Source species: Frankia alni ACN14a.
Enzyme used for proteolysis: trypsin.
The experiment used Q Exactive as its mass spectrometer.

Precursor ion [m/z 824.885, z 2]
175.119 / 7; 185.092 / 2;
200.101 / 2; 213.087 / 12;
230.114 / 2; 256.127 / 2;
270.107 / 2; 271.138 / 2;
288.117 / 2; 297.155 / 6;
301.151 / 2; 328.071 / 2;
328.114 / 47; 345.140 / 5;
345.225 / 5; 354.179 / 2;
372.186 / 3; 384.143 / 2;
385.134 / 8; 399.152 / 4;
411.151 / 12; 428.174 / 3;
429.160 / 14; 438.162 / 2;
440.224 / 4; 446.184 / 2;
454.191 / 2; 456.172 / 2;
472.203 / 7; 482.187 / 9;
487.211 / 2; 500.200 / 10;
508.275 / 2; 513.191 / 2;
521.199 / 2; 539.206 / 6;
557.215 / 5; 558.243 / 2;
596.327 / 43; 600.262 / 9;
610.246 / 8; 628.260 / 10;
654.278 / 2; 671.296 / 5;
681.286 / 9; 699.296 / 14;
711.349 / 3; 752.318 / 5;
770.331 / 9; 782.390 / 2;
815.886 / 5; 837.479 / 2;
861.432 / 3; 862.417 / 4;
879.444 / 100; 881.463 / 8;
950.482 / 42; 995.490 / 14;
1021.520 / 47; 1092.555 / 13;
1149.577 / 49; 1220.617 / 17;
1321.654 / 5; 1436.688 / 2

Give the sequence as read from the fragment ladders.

Precursor m/z 824.885, charge 2+, neutral mass 1647.755 Da.

y series | from C-terminus | start H2O + H+ (19.018):
y1 175.119: +156.101 = R
y3 345.225: +170.106 = a gap, perhaps A + V, or G + L/I
y? 596.327: +251.102 = a gap, perhaps H + N
y? 711.349: +115.022 = D
y? 782.390: +71.041 = A
y? 879.444: +97.054 = P
y? 950.482: +71.038 = A
y? 1021.520: +71.038 = A
y? 1092.555: +71.035 = A
y? 1149.577: +57.022 = G
y? 1220.617: +71.040 = A
y? 1321.654: +101.037 = T
y? 1436.688: +115.034 = D
Remainder from the last y ion to MH+: 212.07 = a gap, perhaps D + P

With a proton (1.007) as the starting point, the b ladder from the N-terminus reads:
b2 213.087: +212.080 = a gap, perhaps D + P
b3 328.114: +115.027 = D
b4 429.160: +101.046 = T
b5 500.200: +71.040 = A
b6 557.215: +57.015 = G
b7 628.260: +71.045 = A
b8 699.296: +71.036 = A
b9 770.331: +71.035 = A

Together the steps give (212.080 Da)DTAGAAAPAD(251.102 Da)(170.106 Da)R, with each open stretch written as its mass.

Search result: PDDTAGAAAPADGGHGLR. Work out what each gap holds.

PD weighs 212.080, for the gap of 212.080.
GGH weighs 251.102, for the gap of 251.102.
GL weighs 170.106, for the gap of 170.106.
Its calculated mass is 1647.760 Da, and the precursor gives 1647.755.

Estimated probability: 99%
Marked peaks:
175.119  y(1)
185.092  a(2)
200.101  internal AGA
213.087  b(2)
230.114  internal TAG
270.107  internal DTA-H2O
271.138  internal AGAA
288.117  internal DTA
301.151  internal TAGA
328.114  b(3)
345.140  internal DTAG
345.225  y(3)
411.151  b(4)-H2O
429.160  b(4)
440.224  y(9)^2
472.203  a(5)
482.187  b(5)-H2O
500.200  b(5)
539.206  b(6)-H2O
557.215  b(6)
596.327  y(6)
600.262  a(7)
610.246  b(7)-H2O
628.260  b(7)
671.296  a(8)
681.286  b(16)^2
699.296  b(8)
711.349  y(7)
752.318  b(9)-H2O
770.331  b(9)
782.390  y(8)
815.886  p-H2O^2
861.432  y(9)-H2O
862.417  y(9)-NH3
879.444  y(9)
950.482  y(10)
1021.520  y(11)
1092.555  y(12)
1149.577  y(13)
1220.617  y(14)
1321.654  y(15)
1436.688  y(16)